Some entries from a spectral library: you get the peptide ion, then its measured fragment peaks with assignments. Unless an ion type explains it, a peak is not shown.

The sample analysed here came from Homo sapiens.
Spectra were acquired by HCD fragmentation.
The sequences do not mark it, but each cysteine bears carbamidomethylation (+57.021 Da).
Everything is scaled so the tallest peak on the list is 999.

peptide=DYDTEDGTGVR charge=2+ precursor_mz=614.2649
'136.077': 97 [immonium Y]
'175.120': 71 [y1]
'189.089': 20 [int(DT-CO)]
'199.072': 20 [int(DT-H2O)]
'217.084': 33 [int(DT)]
'251.105': 999 [a2]
'279.100': 209 [b2]
'331.208': 18 [y3]
'394.127': 94 [b3]
'489.282': 349 [y5]
'495.183': 21 [b4]
'604.307': 308 [y6]
'733.349': 257 [y7]
'834.403': 419 [y8]
'931.414': 97 [y9-H2O]
'949.431': 583 [y9]
Certainty: 0.99

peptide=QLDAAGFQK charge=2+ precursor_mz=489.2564
'129.103': 41 [y1-H2O]
'147.113': 54 [y1]
'214.156': 94 [a2]
'224.140': 31 [b2-H2O]
'225.124': 56 [b2-NH3]
'242.151': 54 [b2]
'258.145': 26 [y2-NH3]
'339.166': 48 [b3-H2O]
'340.150': 108 [b3-NH3]
'411.188': 112 [b4-NH3]
'422.241': 27 [y3]
'462.241': 38 [y4-NH3]
'479.263': 239 [y4]
'480.253': 999 [precursor-H2O^2]
'482.226': 34 [b5-NH3]
'538.264': 27 [b6-H2O]
'539.251': 28 [b6-NH3]
'550.300': 189 [y5]
'621.337': 108 [y6]
'736.365': 247 [y7]
Certainty: 0.99

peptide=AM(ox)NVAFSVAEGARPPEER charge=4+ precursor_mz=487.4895
'120.081': 226 [immonium F]
'173.092': 59 [int(AE-CO)]
'175.118': 141 [y1]
'201.086': 49 [int(AE)]
'219.079': 48 [b2]
'304.160': 263 [y2]
'333.121': 48 [b3]
'404.195': 46 [a4]
'432.190': 141 [b4]
'456.237': 561 [y8^2]
'503.227': 116 [b5]
'511.752': 66 [y9-H2O^2]
'520.758': 460 [y9^2]
'556.277': 999 [y10^2]
'605.812': 123 [y11^2]
'606.311': 148 [y11^2 M+1]
'627.307': 182 [y5]
'633.268': 57 [b6-NH3]
'649.328': 195 [y12^2]
'719.317': 80 [b7-H2O]
'720.302': 63 [b7-NH3]
'722.863': 58 [y13^2]
'894.447': 36 [y8-NH3]
Certainty: 0.99

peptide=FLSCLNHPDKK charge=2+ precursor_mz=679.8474
'110.072': 148 [immonium H]
'120.081': 956 [immonium F]
'129.103': 489 [y1-H2O]
'130.087': 141 [y1-NH3]
'147.113': 226 [y1]
'233.165': 999 [a2]
'261.160': 309 [b2]
'275.209': 391 [y2]
'341.183': 102 [int(PDK)]
'487.289': 464 [y4]
'506.256': 113 [y8^2]
'549.773': 407 [y9^2]
'606.317': 111 [y10^2]
'606.816': 115 [y10^2 M+1]
'670.846': 112 [precursor-H2O^2]
'738.388': 177 [y6]
'851.476': 169 [y7]
'872.408': 161 [b7]
'952.430': 143 [b8-NH3]
'1011.505': 173 [y8]
'1084.492': 185 [b9]
'1098.538': 844 [y9]
Certainty: 0.99

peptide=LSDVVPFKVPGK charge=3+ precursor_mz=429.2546
'129.102': 351 [y1-H2O]
'147.113': 110 [y1]
'173.129': 308 [a2]
'187.108': 297 [y2-NH3]
'201.123': 167 [b2]
'203.066': 209 [int(SD)]
'204.134': 103 [y2]
'215.103': 391 [int(DV)]
'217.134': 125 [int(PF-CO)]
'245.129': 126 [int(PF)]
'283.176': 75 [y3-H2O]
'284.124': 64 [int(SDV-H2O)]
'298.140': 95 [b3-H2O]
'301.187': 755 [y3]
'302.135': 968 [int(SDV)]
'316.151': 130 [b3]
'373.225': 371 [int(PFK)]
'386.739': 628 [y7^2]
'400.256': 170 [y4]
'401.203': 85 [int(SDVV)]
'436.274': 106 [y8^2]
'472.292': 999 [int(VPFK)]
'528.350': 109 [y5]
'675.418': 107 [y6]
'772.471': 966 [y7]
'871.539': 84 [y8]
Certainty: 0.99